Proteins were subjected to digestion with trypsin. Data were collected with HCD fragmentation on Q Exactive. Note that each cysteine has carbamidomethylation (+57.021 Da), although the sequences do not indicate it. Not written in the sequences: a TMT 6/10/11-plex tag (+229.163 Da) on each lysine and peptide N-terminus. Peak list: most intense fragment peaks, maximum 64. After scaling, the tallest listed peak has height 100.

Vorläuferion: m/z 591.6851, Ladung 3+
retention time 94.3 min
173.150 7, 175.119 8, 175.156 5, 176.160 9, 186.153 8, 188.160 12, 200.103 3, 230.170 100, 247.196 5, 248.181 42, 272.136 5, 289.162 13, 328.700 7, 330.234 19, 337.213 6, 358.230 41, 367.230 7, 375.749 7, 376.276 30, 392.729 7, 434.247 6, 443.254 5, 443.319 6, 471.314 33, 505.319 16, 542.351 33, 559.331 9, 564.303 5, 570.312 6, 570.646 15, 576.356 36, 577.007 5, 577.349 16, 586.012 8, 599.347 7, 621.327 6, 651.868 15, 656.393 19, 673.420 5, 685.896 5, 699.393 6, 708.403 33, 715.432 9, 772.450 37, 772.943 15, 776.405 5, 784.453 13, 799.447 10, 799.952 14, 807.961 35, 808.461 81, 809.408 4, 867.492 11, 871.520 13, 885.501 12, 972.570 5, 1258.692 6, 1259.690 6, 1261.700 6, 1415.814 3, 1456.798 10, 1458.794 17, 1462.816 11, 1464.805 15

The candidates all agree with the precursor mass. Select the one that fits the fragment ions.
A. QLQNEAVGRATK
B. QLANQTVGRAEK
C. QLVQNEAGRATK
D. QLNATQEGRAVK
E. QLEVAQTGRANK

Candidate B. b and y ions matched to peaks: 7 for A, 14 for B, 7 for C, 10 for D and 7 for E.

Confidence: firm
Explained peaks:
- 230.17: cleaved tag
- 358.23: b1
- 772.45: y5-NH3
- 576.36: y3
- 542.35: b3
- 471.31: b2
- 376.28: y1
- 330.23: a1
- 656.39: b4
- 505.32: y2
- 651.87: y10++
- 784.45: b5
- 871.52: y6-NH3
- 885.50: b6
- 867.49: b6-H2O
- 559.33: y8++
- 715.43: y4-NH3
- 586.01: p-NH3+++
- 599.35: b9++
- 699.39: b11++
- 443.32: a2
- 972.57: y7-NH3
- 1415.81: y11